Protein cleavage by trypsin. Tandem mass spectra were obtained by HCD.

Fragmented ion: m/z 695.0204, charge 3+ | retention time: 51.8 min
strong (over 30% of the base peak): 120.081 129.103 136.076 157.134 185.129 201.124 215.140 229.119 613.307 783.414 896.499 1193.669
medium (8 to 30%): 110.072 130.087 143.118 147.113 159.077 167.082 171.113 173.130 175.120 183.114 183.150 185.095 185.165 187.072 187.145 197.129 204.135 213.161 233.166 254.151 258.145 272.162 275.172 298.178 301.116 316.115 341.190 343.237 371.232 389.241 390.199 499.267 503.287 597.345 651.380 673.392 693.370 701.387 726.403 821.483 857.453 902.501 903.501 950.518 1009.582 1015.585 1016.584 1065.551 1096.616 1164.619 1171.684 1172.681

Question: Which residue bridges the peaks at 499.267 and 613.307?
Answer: Spacing 114.040 -> asparagine (N), residue mass 114.043.

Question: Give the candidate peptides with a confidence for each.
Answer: ALENGEEFPSLLGINTGHGK (secure)

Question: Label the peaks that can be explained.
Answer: imm. H (110.072), imm. F (120.081), y1-H2O (129.103), y1-NH3 (130.087), internal LG-CO (143.118), y1 (147.113), a2 (157.134), internal TG (159.077), internal PS-H2O (167.082), internal LG (171.113), internal SL-CO (173.130), internal SL-H2O (183.114), internal PS (185.095), b2 (185.129), internal GE (187.072), internal SL (201.124), y2 (204.135), internal PSL (298.178), internal ENG (301.116), internal GEE (316.115), internal SLLG (371.232), y5 (499.267), y6 (613.307), y8 (783.414), y9 (896.499), y10 (1009.582), y11 (1096.616), y12 (1193.669)

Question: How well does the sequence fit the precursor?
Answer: Compared with the calculated m/z (695.0200), the error amounts to +0.6 ppm.

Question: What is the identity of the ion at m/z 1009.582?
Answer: The signal at m/z 1009.582 is annotated y10: the last 10 residues (LLGINTGHGK), charge 1+.